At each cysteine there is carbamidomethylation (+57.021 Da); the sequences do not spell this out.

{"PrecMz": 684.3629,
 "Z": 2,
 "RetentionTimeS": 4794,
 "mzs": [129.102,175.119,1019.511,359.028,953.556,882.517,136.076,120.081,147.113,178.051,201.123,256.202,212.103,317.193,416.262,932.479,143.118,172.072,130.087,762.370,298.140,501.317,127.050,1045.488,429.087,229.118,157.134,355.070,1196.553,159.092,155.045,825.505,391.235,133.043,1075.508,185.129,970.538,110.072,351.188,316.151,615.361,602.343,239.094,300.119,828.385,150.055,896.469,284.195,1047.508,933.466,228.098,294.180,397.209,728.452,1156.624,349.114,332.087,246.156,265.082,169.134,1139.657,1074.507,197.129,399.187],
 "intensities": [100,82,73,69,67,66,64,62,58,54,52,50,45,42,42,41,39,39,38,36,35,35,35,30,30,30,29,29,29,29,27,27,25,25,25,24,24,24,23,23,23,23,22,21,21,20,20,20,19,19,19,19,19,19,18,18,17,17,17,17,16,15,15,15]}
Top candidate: PNWNQIQAQLR
Posterior probability: 0.90
Modifications: none | Formula: C60H94N20O17 | Monoisotopic mass: 1366.7106 Da | Mass error: +0.5 ppm | Intensity explained: 12% | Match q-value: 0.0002 | Protein: Peptidyl-prolyl cis-trans isomerase H (GEV33_011813, A0A8J6L7R3) | Species: Tenebrio molitor
Peak labels: 159.09 (imm(W)), 175.12 (y1), 212.10 (b2), 416.26 (y3), 615.36 (y5), 970.54 (y8), 1156.62 (y9)

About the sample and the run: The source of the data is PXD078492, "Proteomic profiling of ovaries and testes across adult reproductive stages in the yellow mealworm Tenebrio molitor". Sample species: Tenebrio molitor. Sample conditions: material: ovary; time: 1 days post-eclosion. Digestion: trypsin. Mass spectrometer: Q Exactive HF. Fragmentation method: HCD.